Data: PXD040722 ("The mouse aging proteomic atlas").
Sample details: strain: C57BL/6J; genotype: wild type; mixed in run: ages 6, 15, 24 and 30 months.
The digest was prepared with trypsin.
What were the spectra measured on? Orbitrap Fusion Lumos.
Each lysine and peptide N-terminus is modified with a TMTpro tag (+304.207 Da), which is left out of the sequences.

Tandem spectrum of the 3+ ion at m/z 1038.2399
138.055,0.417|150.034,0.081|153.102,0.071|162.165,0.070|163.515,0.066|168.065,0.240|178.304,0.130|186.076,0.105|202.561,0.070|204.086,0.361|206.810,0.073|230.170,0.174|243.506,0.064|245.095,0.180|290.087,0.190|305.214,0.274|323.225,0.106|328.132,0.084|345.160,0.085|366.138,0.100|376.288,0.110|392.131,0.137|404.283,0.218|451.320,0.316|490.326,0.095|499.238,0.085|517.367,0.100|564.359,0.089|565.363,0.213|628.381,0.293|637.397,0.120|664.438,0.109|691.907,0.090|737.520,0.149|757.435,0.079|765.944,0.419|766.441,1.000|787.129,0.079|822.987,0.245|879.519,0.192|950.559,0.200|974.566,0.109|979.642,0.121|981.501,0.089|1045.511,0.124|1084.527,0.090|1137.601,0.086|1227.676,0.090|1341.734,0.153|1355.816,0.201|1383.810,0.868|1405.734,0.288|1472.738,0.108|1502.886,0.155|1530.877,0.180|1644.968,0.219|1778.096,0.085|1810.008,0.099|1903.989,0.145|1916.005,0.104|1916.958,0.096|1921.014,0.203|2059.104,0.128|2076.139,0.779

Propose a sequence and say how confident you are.
- KIEFEQFLPM(ox)M(ox)QAISNNK - 0.99

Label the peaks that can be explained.
305.21	tag ion
392.13	int. PM(ox)M(ox)
451.32	y1
490.33	b3^2
565.36	y2
628.38	b5^2
737.52	b1
757.44	b7-NH3^2
765.94	b7^2
766.44	y4
879.52	y5
950.56	y6
979.64	b3
1355.82	a6
1383.81	b6
1405.73	y10-CH4SO
1502.89	a7
1530.88	b7

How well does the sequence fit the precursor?
The m/z calculates to 1038.2379, so the error is +1.9 ppm.

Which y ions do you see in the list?
y1, y2, y4, y5 and y6.

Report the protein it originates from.
Myosin light chain 1/3, skeletal muscle isoform (Myl1, P05977), residues 101 to 118.

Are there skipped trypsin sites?
Missed cleavage count: 1; located after K1.